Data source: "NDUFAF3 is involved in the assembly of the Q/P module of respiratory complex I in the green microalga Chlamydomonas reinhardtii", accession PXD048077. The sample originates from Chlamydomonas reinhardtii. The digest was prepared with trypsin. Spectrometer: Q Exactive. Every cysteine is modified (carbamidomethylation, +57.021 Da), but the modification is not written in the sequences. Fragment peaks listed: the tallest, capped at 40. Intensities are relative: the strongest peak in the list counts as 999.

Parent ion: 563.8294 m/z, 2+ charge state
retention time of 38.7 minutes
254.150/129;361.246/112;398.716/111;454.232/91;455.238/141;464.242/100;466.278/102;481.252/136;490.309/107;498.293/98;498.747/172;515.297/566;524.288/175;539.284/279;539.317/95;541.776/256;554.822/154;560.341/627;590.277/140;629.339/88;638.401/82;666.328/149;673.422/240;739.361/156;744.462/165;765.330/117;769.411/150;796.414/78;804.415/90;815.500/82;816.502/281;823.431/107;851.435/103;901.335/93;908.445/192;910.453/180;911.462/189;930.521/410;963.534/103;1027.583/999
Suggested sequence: VPDAALAGALTK
Confidence: 0.99
Other candidates: none
Modifications: none
Chemical formula: C50H87N13O16
Monoisotopic mass: 1125.6394 Da
Matched intensity: 41%
Backbone bonds with an ion: 7 of 11
Protein match: Uncharacterized protein (CHLRE_09g415550v5, A8J4Z4)
Protein positions: 224-235
Species: Chlamydomonas reinhardtii
Precursor neutral mass: 1125.644 Da
Order taken from the database: A7-A9, L10-K12
Assignments:
- y(3)+, 361.246
- b(5)+, 454.232
- PDAALA internal, 539.284
- p-H2O++, 554.822
- y(6)+, 560.341
- y(7)+, 673.422
- y(8)+, 744.462
- y(9)+, 815.500
- y(10)+, 930.521
- y(11)+, 1027.583